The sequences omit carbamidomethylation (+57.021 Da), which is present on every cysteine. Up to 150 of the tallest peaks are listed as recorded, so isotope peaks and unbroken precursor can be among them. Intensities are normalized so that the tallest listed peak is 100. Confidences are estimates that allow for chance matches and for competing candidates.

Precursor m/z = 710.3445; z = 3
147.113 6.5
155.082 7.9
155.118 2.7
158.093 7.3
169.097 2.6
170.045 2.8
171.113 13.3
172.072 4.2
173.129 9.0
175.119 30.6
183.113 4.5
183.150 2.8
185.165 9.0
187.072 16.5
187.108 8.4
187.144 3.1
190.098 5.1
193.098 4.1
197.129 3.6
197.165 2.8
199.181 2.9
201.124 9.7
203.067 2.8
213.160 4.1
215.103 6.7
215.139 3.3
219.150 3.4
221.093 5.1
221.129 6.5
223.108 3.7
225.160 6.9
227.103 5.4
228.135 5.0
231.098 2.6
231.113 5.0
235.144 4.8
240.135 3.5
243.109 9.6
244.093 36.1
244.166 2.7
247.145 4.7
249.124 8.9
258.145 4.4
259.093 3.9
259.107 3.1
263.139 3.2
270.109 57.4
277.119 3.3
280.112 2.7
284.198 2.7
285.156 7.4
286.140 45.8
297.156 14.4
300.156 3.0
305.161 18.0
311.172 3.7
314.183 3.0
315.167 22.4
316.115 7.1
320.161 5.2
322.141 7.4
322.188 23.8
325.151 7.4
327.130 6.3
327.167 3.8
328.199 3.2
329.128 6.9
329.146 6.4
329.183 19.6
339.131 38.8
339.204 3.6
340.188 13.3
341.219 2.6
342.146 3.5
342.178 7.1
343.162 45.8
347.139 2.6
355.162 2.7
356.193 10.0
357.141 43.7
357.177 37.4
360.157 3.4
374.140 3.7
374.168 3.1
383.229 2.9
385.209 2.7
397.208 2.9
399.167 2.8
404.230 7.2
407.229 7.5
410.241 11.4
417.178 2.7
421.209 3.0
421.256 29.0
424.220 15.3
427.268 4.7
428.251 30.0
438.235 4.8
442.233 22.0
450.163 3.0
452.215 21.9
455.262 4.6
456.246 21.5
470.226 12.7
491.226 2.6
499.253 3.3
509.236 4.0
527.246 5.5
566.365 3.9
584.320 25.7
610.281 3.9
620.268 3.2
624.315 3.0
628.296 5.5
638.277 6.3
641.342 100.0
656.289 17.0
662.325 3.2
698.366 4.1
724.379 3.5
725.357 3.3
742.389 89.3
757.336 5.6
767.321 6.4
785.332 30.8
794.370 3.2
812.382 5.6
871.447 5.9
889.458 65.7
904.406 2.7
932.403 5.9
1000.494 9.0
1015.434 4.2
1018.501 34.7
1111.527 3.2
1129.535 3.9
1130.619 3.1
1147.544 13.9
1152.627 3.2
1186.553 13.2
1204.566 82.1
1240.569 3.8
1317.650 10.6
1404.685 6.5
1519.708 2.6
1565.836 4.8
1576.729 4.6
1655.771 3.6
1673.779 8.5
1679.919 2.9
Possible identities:
* IGN[Deamidated]AVPGDSIGEEFTGYVFR - 98%
Modifications: deamidation on N3; Monoisotopic mass: 2128.0113 Da; Backbone bonds with an ion: 18 of 19; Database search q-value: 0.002; From protein: 40S ribosomal protein S6 (PF3D7_1342000, Q8IDR9); Protein positions: 32-51; Taxon: Plasmodium falciparum; Residues the ladder does not order: I1-G2
Peak identities: [(641.342, "y5"), (742.389, "y6"), (1204.566, "y10"), (889.458, "y7"), (270.109, "internal PGD"), (343.162, "internal GN[Deamidated]AV"), (286.140, "b3"), (357.141, "internal PGDS"), (357.177, "b4"), (244.093, "internal GN[Deamidated]A"), (1018.501, "y8"), (175.119, "y1"), (428.251, "a5"), (421.256, "y3"), (584.320, "y4"), (322.188, "y2"), (456.246, "b5"), (329.183, "a4"), (305.161, "y2-17"), (187.072, "internal N[Deamidated]A"), (1147.544, "y9"), (171.113, "b2"), (1186.553, "y10-18"), (470.226, "internal PGDSI"), (1317.650, "y11"), (201.124, "internal SI"), (173.129, "internal SI-28"), (1000.494, "y8-18"), (249.124, "internal FT"), (1673.779, "y15"), (155.082, "internal PG"), (322.141, "internal TGY"), (158.093, "y1-17"), (404.230, "y3-17"), (316.115, "internal GEE"), (221.129, "internal FT-28"), (1404.685, "y12"), (871.447, "y7-18"), (812.382, "b9"), (527.246, "internal PGDSIG"), (320.161, "internal GYV"), (221.093, "internal GY"), (231.113, "internal FT-18"), (438.235, "b5-18"), (235.144, "internal YV-28"), (247.145, "internal VF"), (1576.729, "y14"), (183.113, "internal SI-18"), (258.145, "a3"), (193.098, "internal GY-28"), (1129.535, "y9-18"), (259.093, "internal EE"), (1240.569, "b13"), (197.129, "internal VP"), (1655.771, "y15-18"), (724.379, "y6-18"), (219.150, "internal VF-28"), (277.119, "internal EF"), (1111.527, "b12"), (794.370, "b9-18"), (263.139, "internal YV"), (259.107, "internal EF-18"), (300.156, "internal IGE"), (624.315, "y5-17"), (421.209, "internal TGYV"), (203.067, "internal DS"), (1519.708, "y13"), (231.098, "internal EE-28")]

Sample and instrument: Derived from Plasmodium falciparum 3D7. The study asks whether Plasmodium falciparum has a Mediator complex. It identifies interaction partners of the conserved Mediator subunit PfMed31 by co-immunoprecipitation of HA-tagged PfMed31 from parasites, followed by mass spectrometry. Only one pull-down run is deposited. The sample: strain: 3D7; genotype: PfMed31 HA-tagged; treatment: bait: PfMed31-HA. Proteolytic enzyme: trypsin. The mass spectrometer was Q Exactive.